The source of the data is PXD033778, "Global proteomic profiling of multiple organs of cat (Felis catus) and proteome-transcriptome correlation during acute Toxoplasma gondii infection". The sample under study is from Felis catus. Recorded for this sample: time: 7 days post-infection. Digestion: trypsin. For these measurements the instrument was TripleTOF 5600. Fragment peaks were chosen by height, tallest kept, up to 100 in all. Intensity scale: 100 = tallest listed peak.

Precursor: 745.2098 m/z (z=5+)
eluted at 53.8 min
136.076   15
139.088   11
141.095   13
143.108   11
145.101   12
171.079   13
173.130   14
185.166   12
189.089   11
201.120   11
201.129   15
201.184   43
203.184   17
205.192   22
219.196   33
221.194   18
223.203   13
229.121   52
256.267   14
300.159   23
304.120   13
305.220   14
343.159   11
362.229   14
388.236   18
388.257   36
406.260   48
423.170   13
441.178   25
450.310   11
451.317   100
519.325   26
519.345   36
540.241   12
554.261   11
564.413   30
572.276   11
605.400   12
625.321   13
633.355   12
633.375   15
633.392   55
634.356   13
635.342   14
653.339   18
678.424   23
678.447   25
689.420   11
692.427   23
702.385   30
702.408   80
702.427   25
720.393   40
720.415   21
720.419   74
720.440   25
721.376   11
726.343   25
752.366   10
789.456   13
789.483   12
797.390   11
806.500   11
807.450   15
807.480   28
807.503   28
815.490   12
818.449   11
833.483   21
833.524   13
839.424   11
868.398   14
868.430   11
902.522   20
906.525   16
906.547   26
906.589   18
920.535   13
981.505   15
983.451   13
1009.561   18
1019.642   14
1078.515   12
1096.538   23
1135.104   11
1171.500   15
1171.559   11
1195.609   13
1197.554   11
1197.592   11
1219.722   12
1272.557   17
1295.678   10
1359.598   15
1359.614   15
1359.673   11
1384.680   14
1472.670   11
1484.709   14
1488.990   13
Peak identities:
y_1 +K[+304.2054] 451.317
y_3 +NL 678.447
y_4 +E 807.480
y_5 +V 906.547
y_6 +I 1019.642
y_8 +EA 1219.722
b_1 +[+304.2054]-T 406.260
b_2 +L 519.345
b_3 +N 633.392
b_4 +S 720.419
b_6 +IS 920.535
b_19²⁺ 1096.538
y_4-H2O 789.483
b_4-H2O 702.408
b_5-H2O 815.490
b_6-H2O 902.522
a_3 605.400
a_4 692.427
internal VEN 343.159
Putative IDs:
* [+304.2054]-TLNSISTSTDAASVVHSTDLVVEAIVENLK[+304.2054]: 90%
Formula: C147[13C]14H273N41[15N]2O56 | Precursor error: -3.2 ppm | Matched intensity: 32% | Cleavages seen: 12 of 29 | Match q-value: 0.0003 | Measured neutral mass: 3721.013 Da